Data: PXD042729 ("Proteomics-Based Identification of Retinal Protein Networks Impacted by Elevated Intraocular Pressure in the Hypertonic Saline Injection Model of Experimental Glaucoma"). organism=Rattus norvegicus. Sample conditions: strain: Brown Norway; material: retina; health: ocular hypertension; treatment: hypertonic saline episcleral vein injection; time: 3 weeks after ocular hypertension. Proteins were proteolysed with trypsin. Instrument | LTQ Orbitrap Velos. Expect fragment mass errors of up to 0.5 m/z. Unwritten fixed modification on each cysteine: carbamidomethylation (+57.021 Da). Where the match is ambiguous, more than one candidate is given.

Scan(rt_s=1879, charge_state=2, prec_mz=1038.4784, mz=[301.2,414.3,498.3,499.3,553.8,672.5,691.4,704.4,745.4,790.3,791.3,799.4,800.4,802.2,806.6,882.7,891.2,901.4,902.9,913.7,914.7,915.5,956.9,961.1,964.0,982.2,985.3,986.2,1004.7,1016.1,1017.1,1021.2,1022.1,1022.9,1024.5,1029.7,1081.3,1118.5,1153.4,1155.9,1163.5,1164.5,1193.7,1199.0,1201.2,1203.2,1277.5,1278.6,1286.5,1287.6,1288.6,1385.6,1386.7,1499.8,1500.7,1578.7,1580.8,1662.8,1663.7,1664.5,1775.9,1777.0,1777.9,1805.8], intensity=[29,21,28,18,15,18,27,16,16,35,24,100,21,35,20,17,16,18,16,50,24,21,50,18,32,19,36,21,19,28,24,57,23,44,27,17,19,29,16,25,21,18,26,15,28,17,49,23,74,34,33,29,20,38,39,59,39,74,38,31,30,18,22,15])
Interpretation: YHIYNVDEENPGFPEPR, probability 99%
PTMs: none
Calculated monoisotopic mass: 2074.9385 Da
Precursor mass error: +1.8 ppm
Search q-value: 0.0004
Taxon: Rattus norvegicus
Order not shown by the fragments: D7-E9, P11-F13, P14-E15, P16-R17
Peak assignments:
301.2,b2
414.3,b3
498.3,y4
691.4,b5
790.3,b6
799.4,y7
800.4,y7 M+1
902.9,b15²⁺
956.9,y16²⁺
1024.5,y9-H2O
1029.7,parent-H2O²⁺
1163.5,b9
1164.5,b9 M+1
1277.5,b10
1278.6,b10 M+1
1286.5,y11
1287.6,y11 M+1
1385.6,y12
1386.7,y12 M+1
1499.8,y13
1500.7,y13 M+1
1578.7,b13
1662.8,y14
1663.7,y14 M+1
1775.9,y15
1777.0,y15 M+1